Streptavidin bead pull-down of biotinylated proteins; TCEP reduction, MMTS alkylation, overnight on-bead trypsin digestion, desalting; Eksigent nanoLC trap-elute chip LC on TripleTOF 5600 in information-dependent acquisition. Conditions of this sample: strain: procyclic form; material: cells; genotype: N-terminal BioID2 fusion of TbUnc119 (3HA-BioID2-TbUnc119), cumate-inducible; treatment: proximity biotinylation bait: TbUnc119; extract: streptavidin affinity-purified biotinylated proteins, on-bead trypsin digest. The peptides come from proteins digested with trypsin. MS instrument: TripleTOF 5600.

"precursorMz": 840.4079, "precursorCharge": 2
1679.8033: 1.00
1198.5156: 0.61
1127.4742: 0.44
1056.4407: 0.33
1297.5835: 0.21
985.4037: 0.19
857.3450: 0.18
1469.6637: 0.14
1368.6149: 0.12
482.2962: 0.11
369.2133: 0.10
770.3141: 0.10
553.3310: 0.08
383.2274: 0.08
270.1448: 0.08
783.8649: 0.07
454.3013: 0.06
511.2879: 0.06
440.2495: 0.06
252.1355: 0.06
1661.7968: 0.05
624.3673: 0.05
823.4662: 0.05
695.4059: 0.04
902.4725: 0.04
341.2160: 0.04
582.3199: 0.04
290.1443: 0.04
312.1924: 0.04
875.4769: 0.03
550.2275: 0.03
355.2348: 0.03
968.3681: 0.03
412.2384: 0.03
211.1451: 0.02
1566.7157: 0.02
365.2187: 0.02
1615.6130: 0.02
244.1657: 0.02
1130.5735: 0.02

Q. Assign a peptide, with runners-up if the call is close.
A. IPTAVAAAQSGYMEDR - very strong

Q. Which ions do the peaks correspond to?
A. y2 at 290.1443 | y4 at 550.2275 | y6 at 770.3141 | y7 at 857.3450 | y8 at 985.4037 | y9 at 1056.4407 | y10 at 1127.4742 | y11 at 1198.5156 | y12 at 1297.5835 | y13 at 1368.6149 | y14 at 1469.6637 | y15 at 1566.7157 | y15++ at 783.8649 | b2 at 211.1451 | b3 at 312.1924 | b4 at 383.2274 | b5 at 482.2962 | b6 at 553.3310 | b7 at 624.3673 | b8 at 695.4059 | b9 at 823.4662 | b12 at 1130.5735 | y8-NH3 at 968.3681 | b4-H2O at 365.2187 | a4 at 355.2348 | a5 at 454.3013 | prec at 1679.8033 | internal PTA-H2O at 252.1355 | internal PTA at 270.1448 | internal PTAV at 369.2133 | internal PTAVA at 440.2495 | internal PTAVAA at 511.2879